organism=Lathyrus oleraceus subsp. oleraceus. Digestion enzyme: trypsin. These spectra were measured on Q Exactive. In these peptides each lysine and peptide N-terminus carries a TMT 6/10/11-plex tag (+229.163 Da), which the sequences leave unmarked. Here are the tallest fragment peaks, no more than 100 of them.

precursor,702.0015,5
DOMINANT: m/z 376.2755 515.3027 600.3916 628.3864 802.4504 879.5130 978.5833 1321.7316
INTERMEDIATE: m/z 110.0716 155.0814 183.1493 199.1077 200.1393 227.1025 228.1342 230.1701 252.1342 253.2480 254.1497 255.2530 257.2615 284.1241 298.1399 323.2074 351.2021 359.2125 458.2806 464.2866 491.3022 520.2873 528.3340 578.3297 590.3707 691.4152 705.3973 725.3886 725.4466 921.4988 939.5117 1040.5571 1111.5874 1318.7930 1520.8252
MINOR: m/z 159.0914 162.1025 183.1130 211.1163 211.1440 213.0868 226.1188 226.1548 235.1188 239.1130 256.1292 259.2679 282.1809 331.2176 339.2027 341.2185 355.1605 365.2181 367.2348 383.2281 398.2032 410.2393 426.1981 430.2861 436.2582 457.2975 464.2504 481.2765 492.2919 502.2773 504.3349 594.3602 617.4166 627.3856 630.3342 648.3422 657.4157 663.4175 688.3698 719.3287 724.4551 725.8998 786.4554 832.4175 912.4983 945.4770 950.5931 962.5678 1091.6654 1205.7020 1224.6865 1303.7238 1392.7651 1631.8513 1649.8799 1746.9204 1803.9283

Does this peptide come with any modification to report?
No modifications to list.

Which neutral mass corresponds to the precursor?
3504.971 Da; that is (m/z − 1.00728) times 5.

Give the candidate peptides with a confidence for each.
EVGLPPGVLNILTGLGPEAGAPLATHPDVDK
Confidence in the match: 99%
Other candidates: n/a

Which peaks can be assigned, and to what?
628.3864 b4
802.4504 y5
515.3027 b3
1321.7316 y10
376.2755 y1
600.3916 a4
978.5833 b8
879.5130 b7
590.3707 y3
939.5117 y6
230.1701 intact tag
1318.7930 b11
252.1342 internal PPG
578.3297 internal PPGVLN
351.2021 internal PPGV
359.2125 b1
228.1342 internal LN
227.1025 internal PE
155.0814 internal PG
110.0716 imm H
1520.8252 y13
1111.5874 y8
1040.5571 y7
458.2806 b2
705.3973 y4
491.3022 y2
284.1241 internal GPE
520.2873 internal PLATH
254.1497 internal PGV
921.4988 y6-H2O
199.1077 internal PE-CO
298.1399 internal PEA
183.1493 internal LP-CO
464.2866 internal PPGVL
200.1393 internal LN-CO
211.1440 internal LP
365.2181 internal GLPP
341.2185 internal LNI
282.1809 internal APL
1091.6654 b9
481.2765 internal PGVLN
1746.9204 y15
1392.7651 y11
239.1130 internal TH
1803.9283 y16
1303.7238 y10-H2O
1224.6865 y9
355.1605 internal GPEA
383.2281 internal PLAT
1205.7020 b10
1631.8513 y14-H2O
331.2176 a1
1649.8799 y14
594.3602 internal PGVLNI
213.0868 internal PD
235.1188 internal HP
950.5931 a8
430.2861 a2
426.1981 internal PEAGA
688.3698 y4-NH3
226.1188 internal GAP
339.2027 internal GAPL
367.2348 internal VGLP

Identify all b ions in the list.
b1, b2, b3, b4, b7, b8, b9, b10 and b11.

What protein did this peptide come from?
Aminoaldehyde dehydrogenase 2, peroxisomal (AMADH2, Q93YB2, Pisum sativum), residues 203 to 233.

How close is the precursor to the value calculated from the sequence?
With a calculated m/z of 701.9992, the error comes to +3.2 ppm.